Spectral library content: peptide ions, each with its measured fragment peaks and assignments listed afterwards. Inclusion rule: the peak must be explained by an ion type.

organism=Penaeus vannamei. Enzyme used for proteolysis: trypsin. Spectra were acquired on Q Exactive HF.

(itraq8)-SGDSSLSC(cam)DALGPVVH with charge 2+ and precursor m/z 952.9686
110.072 35 imm. H
127.087 3 int. GP-CO
155.081 12 int. GP
156.077 100 y1
169.134 15 int. PV-CO
197.128 10 int. PV
237.135 7 y2-H2O
254.150 12 int. GPV
255.145 40 y2
276.064 3 int. C(cam)D
296.196 4 int. PVV
347.101 3 int. C(cam)DA
353.217 4 int. GPVV
363.096 6 int. SC(cam)D
392.238 11 b1
449.261 3 b2
451.261 14 y4
508.285 20 y5
564.286 20 b3
621.374 4 y6
651.320 4 b4
692.411 6 y7
720.350 5 b5-H2O
738.351 8 b5
833.425 4 b6-H2O
851.435 13 b6
920.458 3 b7-H2O
938.469 7 b7
943.970 3 parent-H2O++
1054.492 3 y10
1213.524 16 b9
1284.562 17 b10
1369.654 3 a11
1397.645 12 b11
1454.670 14 b12
1650.774 3 b14
Match probability: 0.99

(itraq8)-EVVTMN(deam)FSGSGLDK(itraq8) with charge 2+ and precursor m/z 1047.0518
434.252 95 b1
451.315 100 y1
505.326 17 a2
533.321 67 b2
566.343 11 y2
632.392 56 b3
715.424 15 b4-H2O
733.442 18 b4
846.460 10 b5-H2O
864.476 17 b5
979.505 30 b6
1114.609 27 y8
1229.630 15 y9
1230.630 15 y9 isotope
Match probability: 0.99

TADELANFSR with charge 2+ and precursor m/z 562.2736
102.055 12 imm. E
145.097 100 a2
155.081 20 b2-H2O
173.091 45 b2
175.118 52 y1
262.150 11 y2
288.117 26 b3
523.262 21 y4
594.298 58 y5
707.381 39 y6
836.423 21 y7
951.448 50 y8
Match probability: 0.99

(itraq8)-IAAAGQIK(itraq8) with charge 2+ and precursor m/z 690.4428
305.208 68 whole tag
390.299 17 a1
418.293 100 b1
451.315 78 y1
489.330 44 b2
560.370 34 b3
564.398 17 y2
631.402 18 b4
688.431 13 b5
816.487 37 b6
820.514 11 y5
891.552 14 y6
962.594 34 y7
Match probability: 0.99

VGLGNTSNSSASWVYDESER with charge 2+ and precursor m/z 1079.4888
136.076 9 imm. Y
143.119 9 int. GL-CO
157.097 14 b2
158.092 6 y1-NH3
171.113 16 int. GL
172.071 10 int. GN
175.119 64 y1
216.098 17 int. NT
228.134 6 int. GLG
255.109 8 int. GNT-H2O
270.180 7 b3
273.119 16 int. GNT
285.155 11 int. LGN
304.163 11 y2
342.180 10 int. GLGN
391.194 45 y3
424.221 20 b5-NH3
441.247 10 b5
502.226 11 y4-H2O
520.236 100 y4
524.285 7 b6-H2O
525.271 13 b6-NH3
635.263 53 y5
781.303 6 y6-NH3
798.327 100 y6
897.395 65 y7
1083.473 41 y8
1170.507 60 y9
1241.546 34 y10
1328.577 41 y11
1415.608 39 y12
1512.633 6 y13-NH3
1529.656 26 y13
1616.682 34 y14
1717.731 13 y15
Match probability: 0.99